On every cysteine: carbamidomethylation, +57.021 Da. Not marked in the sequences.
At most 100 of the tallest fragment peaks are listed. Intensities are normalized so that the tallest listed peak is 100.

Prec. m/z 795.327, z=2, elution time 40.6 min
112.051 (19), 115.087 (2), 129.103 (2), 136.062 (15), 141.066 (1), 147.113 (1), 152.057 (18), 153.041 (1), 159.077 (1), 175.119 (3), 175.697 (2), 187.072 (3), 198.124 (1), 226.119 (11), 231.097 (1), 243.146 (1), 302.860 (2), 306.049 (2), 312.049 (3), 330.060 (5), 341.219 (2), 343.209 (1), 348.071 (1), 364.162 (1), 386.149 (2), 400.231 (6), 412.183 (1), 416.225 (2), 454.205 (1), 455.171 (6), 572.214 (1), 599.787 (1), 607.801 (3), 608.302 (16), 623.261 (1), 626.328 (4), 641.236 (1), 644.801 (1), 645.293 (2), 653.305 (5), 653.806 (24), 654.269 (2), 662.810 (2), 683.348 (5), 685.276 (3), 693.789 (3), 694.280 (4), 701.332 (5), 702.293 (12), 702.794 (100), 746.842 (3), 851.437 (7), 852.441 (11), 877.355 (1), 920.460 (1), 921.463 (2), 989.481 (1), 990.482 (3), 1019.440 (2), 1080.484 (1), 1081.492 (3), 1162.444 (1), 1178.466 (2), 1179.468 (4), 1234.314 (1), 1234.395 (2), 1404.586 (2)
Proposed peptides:
* GEPQCS(+79.97)PAGPEGPAR	0.99
Calculated mass: 1588.6341 Da; Share of listed intensity explained: 15%; Backbone bonds with an ion: 9 of 14; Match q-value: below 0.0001; Protein: Potassium/sodium hyperpolarization-activated cyclic nucleotide-gated channel 2 (HCN2, Q9UL51); Organism: Homo sapiens; Measured neutral mass: 1588.639 Da; Order not shown by the fragments: G1-E2, P3-Q4, P7-A8, P10-E11, P13-A14
Ions assigned: a2 (159.077), y1 (175.119), b2 (187.072), y3 (343.209), y4 (400.231), b4 (412.183), b5 (572.214), y6 (626.328), b6-H3PO4 (641.236), y13-H3PO4^2 (653.305), y7 (683.348), y13^2 (702.293), y9 (851.437), y10-H3PO4 (920.460), y11-H3PO4 (1080.484), y11 (1178.466)

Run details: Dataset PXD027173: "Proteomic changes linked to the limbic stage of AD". Derived from Homo sapiens. Experimental condition: material: brain tissue, entorhinal cortex; clinical group: Alzheimer's disease (Braak stage III-IV); extract: Fe(III)-IMAC phosphopeptide enrichment. The proteins underwent trypsin digestion. Spectra were acquired by HCD fragmentation; the instrument was Q Exactive HF.